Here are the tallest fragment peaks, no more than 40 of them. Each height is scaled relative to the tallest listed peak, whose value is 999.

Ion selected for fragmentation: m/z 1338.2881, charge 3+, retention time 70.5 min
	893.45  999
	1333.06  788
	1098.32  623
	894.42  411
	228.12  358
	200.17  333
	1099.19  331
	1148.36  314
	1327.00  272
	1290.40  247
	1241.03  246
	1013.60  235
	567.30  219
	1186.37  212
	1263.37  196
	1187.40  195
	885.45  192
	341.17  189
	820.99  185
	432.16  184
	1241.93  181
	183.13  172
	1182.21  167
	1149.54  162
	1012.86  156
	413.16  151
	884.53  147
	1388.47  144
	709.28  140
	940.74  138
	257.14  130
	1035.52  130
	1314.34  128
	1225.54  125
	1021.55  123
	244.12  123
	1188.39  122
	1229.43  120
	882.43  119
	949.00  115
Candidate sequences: {"QVINEGEEPENFFWVGIGAQKPYDDDAEYMKHTR": "90%"}
PTMs: none; Molecular formula: C179H258N46O58S; Mass error: +1.3 ppm; Cleavages seen: 9 of 33; Residues the ladder does not order: Q1-V2, N4-F12, F13-V15, G16-I17, G18-A19, Q20-K21, P22-D26, A27-K31, H32-R34
Peak labels: 200.17: a2; 228.12: b2; 341.17: b3; 413.16: y3; 567.30: b5-NH3; 820.99: y13^2; 882.43: b8-NH3; 949.00: y15^2; 1012.86: y17^2; 1035.52: y8; 1098.32: y19^2; 1314.34: y22^2

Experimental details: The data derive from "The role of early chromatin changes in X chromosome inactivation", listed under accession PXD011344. Organism: Mus musculus. Experimental condition: strain: TX1072 female embryonic stem cell line or derived clone; material: embryonic stem cell nuclear extract; extract: anti-FLAG immunoprecipitation, on-bead digest. Enzymatic digestion was performed using trypsin. Note that the data were acquired on Orbitrap Fusion with HCD fragmentation. Fragment m/z values are accurate only to about 0.5.